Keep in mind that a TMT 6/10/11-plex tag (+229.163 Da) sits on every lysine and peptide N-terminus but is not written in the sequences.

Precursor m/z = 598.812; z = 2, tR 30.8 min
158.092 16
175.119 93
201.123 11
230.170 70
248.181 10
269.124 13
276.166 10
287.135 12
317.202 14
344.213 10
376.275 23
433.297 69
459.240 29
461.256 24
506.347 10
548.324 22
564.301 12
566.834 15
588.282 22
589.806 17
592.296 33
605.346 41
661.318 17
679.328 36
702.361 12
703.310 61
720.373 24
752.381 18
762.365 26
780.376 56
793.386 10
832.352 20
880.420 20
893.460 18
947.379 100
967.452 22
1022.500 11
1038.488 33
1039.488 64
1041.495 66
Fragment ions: [(175.119, "y_1"), (793.386, "y_7"), (880.420, "y_8"), (317.202, "b_1"), (461.256, "b_3"), (592.296, "b_4"), (679.328, "b_5"), (780.376, "b_6"), (893.460, "b_7"), (1022.500, "b_8"), (158.092, "y_1-NH3"), (287.135, "y_2-NH3"), (661.318, "b_5-H2O"), (762.365, "b_6-H2O"), (564.301, "a_4"), (752.381, "a_6"), (589.806, "p-H2O²⁺"), (230.170, "whole tag")]
What it could be:
1. SSGMSTLER | 99%
Modified residues: only the fixed ones
Molecular formula: C45[13C]4H86N13[15N]O18S
Matched intensity: 42%
Bonds covered: 8 of 8
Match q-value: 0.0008
Protein: Drebrin-like protein (Abp1, Q9VU84)
Protein's organism: Drosophila melanogaster
Neutral mass: 1195.609 Da
Stretches of unproven order: none

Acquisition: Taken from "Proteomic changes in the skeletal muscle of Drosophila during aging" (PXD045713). Species sampled: Drosophila melanogaster. Conditions of this sample: run type: fraction series; strain: w1118; material: thorax (skeletal muscle), male; mixed conditions: age 1 week and 8 weeks; fraction: 8. The digesting enzyme was trypsin. These are HCD spectra acquired on Orbitrap Fusion.